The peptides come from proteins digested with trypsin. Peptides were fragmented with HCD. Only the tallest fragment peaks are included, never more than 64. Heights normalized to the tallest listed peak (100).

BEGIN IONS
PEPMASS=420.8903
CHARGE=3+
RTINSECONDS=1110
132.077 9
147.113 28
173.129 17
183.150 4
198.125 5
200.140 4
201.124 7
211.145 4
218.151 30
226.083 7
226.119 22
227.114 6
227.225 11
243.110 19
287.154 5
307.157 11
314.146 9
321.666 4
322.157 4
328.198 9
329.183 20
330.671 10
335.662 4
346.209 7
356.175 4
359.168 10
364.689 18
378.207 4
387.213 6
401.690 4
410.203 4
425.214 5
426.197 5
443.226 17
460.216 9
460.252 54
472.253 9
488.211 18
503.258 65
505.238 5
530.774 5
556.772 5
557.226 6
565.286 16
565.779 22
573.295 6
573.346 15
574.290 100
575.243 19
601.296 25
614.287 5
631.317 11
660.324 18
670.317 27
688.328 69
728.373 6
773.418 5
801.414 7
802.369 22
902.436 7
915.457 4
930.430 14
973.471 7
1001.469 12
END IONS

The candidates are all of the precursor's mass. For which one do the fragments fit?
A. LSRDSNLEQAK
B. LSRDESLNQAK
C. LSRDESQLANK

B
A count of matched b and y ions gives 8 for A, 12 for B and 8 for C.

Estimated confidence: confident, 99%
Labelled peaks: 147.11 is y1; 173.13 is a2; 200.14 is y2-H2O; 201.12 is b2; 218.15 is y2; 243.11 is internal NQ; 314.15 is internal NQA; 328.20 is y3-H2O; 329.18 is y3-NH3; 335.66 is b6-H2O^2; 346.21 is y3; 359.17 is internal SRD; 443.23 is y4-NH3; 460.25 is y4; 472.25 is b4; 488.21 is internal SRDE; 530.77 is y9^2; 565.29 is y10-H2O^2; 565.78 is y10-NH3^2; 574.29 is y10^2; 601.30 is b5; 670.32 is b6-H2O; 688.33 is b6; 773.42 is a7; 801.41 is b7; 915.46 is b8